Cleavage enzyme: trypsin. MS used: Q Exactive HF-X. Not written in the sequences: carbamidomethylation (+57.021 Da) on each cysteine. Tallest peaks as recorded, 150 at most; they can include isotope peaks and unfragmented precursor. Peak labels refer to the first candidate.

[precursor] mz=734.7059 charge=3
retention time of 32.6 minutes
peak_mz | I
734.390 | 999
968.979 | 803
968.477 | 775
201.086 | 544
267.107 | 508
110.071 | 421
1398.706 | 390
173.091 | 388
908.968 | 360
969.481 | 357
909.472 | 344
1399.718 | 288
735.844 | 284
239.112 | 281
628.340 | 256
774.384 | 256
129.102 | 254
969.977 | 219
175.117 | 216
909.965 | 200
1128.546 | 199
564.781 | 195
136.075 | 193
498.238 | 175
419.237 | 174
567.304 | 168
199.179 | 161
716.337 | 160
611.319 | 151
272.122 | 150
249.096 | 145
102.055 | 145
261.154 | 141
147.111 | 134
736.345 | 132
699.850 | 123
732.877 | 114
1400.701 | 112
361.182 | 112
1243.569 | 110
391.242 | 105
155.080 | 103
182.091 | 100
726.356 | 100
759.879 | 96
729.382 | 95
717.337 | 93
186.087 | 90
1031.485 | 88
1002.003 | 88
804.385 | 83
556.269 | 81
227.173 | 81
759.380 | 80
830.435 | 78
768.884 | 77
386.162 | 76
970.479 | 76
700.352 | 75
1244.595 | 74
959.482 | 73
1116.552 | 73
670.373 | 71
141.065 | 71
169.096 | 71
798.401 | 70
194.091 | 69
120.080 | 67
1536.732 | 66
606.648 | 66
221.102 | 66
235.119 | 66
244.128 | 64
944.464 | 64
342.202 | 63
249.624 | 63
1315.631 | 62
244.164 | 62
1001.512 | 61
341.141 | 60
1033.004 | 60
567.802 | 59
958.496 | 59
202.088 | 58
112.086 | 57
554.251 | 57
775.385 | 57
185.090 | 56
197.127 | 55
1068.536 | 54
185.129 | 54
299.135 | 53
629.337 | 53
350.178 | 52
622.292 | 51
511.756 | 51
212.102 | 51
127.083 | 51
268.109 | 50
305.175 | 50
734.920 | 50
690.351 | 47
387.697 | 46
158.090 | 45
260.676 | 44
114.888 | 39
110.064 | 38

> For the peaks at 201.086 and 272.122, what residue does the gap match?
Taking the difference yields 71.036, in agreement with alanine (A), residue mass 71.037.

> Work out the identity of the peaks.
175.117: y1; 361.182: y3; 498.238: y4; 249.624: y4(2+); 611.319: y5; 774.384: y6; 387.697: y6(2+); 958.496: y8; 1116.552: y10; 1398.706: y13; 699.850: y13(2+); 908.968: y17(2+); 1001.512: y19(2+); 201.086: b2; 272.122: b3; 386.162: b4; 554.251: b6; 804.385: b8; 1244.595: b13; 1315.631: b14; 158.090: y1-NH3; 759.380: y14-H2O(2+); 759.879: y14-NH3(2+); 1068.536: b11-H2O; 173.091: a2; 244.128: a3; 419.237: internal PALH; 102.055: imm E; 110.071: imm H; 112.086: imm R-NH3; 136.075: imm Y; 202.088: b2 isotope; 700.352: y13(2+) isotope; 775.385: y6 isotope; 909.472: y17(2+) isotope; 1399.718: y13 isotope

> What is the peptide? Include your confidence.
AEANPALHPGQSAAIYLHGER (prob. 0.99)

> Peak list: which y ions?
y1, y3, y4, y5, y6, y8, y10, y13, y17 and y19.

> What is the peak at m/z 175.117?
The annotation at m/z 175.117 is y1, which stands for the last residue (R), charge 1+.

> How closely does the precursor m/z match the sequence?
theoretical_mz=734.7065; error=-0.9 ppm.

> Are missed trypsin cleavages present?
None present.